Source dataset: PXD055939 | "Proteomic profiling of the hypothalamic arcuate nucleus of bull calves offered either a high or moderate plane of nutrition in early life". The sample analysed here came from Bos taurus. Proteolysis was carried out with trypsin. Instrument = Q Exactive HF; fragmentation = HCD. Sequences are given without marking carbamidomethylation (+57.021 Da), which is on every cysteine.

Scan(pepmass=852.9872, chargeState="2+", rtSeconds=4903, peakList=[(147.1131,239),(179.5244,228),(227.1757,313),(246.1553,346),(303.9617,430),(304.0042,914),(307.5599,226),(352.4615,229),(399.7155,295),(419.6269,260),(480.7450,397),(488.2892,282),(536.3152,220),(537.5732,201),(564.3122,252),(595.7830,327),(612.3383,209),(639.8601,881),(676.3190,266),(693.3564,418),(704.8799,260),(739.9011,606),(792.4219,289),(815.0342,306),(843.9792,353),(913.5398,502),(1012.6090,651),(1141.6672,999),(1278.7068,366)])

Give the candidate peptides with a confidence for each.
LLAEHEVNVLVLEAR
Chance of being right: 99%

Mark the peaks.
mz,ion
227.18,b2+
246.16,y2+
488.29,y4+
536.32,a5+
564.31,b5+
639.86,y11++
693.36,b6+
739.90,y13++
792.42,b7+
843.98,p-H2O++
913.54,y8+
1012.61,y9+
1141.67,y10+
1278.71,y11+

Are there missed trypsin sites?
No missed sites.

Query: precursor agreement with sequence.
Theoretical m/z = 852.9858, thus error = +1.7 ppm.

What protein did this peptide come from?
Amine oxidase [flavin-containing] A (MAOA, P21398), residues 31 to 45.

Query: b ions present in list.
b2, b5, b6 and b7.